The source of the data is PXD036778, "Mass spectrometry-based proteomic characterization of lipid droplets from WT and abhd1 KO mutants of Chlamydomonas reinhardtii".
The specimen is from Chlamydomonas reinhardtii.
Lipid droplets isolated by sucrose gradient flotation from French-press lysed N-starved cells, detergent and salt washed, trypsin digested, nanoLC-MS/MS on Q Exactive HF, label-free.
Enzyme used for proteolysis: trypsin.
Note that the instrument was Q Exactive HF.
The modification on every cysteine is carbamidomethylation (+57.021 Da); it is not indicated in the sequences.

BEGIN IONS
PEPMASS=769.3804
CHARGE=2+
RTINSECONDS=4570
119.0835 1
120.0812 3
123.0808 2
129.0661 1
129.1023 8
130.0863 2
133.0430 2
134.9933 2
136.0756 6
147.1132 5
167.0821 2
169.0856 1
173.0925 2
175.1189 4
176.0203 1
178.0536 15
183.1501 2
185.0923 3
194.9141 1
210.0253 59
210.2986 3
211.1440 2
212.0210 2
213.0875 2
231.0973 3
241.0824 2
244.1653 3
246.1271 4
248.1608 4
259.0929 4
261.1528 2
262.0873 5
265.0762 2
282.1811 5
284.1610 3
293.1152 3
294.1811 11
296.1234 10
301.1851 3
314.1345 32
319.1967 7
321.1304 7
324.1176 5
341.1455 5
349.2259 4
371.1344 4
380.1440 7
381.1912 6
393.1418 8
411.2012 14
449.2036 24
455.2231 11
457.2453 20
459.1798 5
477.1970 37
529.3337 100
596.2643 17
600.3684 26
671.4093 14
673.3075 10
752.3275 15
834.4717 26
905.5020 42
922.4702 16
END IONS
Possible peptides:
- EETCLAYAAPLATK | 99%
Molecular formula: C67H108N16O23S | Intensity explained: 39% | Backbone bonds with an ion: 9 of 13 | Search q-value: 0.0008 | Protein: Uncharacterized protein (CHLRE_09g405500v5, A0A2K3DF70) | Residues: 52-65 | Neutral mass: 1536.746 Da | Specificity: one end was not made by the enzyme | Order taken from the database: T3-L5, P10-L11
Ion assignments: {"y5": 529.3337, "y9": 905.5020, "y6": 600.3684, "y8": 834.4717, "y7": 671.4093, "y1-18": 129.1023, "y3": 319.1967, "imm Y": 136.0756, "int APL": 282.1811, "y1": 147.1132, "b2": 259.0929, "y2": 248.1608, "y3-18": 301.1851, "a2": 231.0973, "b2-18": 241.0824, "y1-17": 130.0863, "imm C(cam)": 133.0430}